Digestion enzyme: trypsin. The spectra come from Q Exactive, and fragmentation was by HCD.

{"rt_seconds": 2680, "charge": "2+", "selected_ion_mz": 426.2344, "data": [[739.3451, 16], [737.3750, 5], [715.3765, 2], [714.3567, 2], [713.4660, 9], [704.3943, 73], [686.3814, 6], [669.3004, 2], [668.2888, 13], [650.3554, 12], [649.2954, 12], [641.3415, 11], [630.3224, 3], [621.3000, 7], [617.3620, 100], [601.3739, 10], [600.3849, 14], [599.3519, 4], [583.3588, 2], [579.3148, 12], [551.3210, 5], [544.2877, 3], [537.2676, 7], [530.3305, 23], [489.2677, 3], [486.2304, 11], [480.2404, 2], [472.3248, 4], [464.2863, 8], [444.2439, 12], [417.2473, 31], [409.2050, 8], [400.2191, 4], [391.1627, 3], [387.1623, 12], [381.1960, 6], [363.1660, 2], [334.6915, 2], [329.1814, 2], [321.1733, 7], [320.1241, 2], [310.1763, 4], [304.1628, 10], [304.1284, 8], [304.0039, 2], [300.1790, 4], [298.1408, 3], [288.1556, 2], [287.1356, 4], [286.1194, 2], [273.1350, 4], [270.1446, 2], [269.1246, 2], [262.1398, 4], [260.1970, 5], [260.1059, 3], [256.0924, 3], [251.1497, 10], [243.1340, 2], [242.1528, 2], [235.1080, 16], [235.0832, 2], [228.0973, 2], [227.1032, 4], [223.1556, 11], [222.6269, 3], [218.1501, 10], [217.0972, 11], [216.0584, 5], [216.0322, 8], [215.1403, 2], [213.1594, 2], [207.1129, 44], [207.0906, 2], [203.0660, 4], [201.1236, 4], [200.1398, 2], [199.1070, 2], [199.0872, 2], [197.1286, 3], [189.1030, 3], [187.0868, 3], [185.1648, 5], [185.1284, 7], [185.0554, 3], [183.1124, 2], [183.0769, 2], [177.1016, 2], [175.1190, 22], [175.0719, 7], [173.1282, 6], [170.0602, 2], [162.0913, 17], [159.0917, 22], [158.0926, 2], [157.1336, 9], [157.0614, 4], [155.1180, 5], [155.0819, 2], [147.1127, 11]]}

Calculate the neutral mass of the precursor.
Taking the proton mass 1.00728 off the m/z and then multiplying by 2 gives 850.454 Da.

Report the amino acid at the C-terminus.
Arginine, i.e. R.

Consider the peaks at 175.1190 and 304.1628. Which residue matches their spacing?
The match is glutamate (E): gap 129.0438, residue mass 129.0426.

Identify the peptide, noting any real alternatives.
FSSLIER
ID confidence: confident

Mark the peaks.
int SS-H2O	157.0614
y1-NH3	158.0926
int SL-CO	173.1282
int SS	175.0719
y1	175.1190
int SL-H2O	183.1124
int SL	201.1236
a2	207.1129
int IE-CO	215.1403
b2-H2O	217.0972
b2	235.1080
int IE	243.1340
int SSL-H2O	270.1446
y2-NH3	287.1356
int SSL	288.1556
y5-H2O²⁺	300.1790
b3-H2O	304.1284
y2	304.1628
y3-NH3	400.2191
y3	417.2473
y4	530.3305
y5-H2O	599.3519
y5	617.3620
y6-H2O	686.3814
y6	704.3943
Likely interfering peptide: RDDVYWPEAK (3+, m/z 426.88): y1 147.1127, y2 218.1501, b3 387.1623, y4 444.2439, b4 486.2304, y5 630.3224, b5 649.2954